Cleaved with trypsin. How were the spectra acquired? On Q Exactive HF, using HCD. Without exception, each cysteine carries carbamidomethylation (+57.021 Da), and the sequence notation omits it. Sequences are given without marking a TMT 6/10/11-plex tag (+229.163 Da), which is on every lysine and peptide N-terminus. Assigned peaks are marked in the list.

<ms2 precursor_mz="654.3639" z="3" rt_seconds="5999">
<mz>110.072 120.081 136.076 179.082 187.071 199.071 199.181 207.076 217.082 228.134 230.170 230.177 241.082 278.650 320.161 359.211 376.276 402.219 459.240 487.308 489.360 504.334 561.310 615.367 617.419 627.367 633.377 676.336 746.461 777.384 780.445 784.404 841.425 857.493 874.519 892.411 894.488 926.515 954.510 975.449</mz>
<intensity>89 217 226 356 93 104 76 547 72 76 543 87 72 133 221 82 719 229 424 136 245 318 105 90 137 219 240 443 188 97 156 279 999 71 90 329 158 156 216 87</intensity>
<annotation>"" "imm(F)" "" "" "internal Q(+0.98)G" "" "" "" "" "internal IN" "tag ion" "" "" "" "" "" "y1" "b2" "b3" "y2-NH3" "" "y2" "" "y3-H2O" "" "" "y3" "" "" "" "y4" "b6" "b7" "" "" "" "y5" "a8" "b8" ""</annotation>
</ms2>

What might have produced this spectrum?
GDGPVQ(+0.98)GIINFEQK (very high)

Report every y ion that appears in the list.
y1, y2, y3, y4 and y5.

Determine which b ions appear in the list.
b2, b3, b6, b7 and b8.

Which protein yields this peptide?
Superoxide dismutase [Cu-Zn] (SOD1, P00441), residues 11 to 24.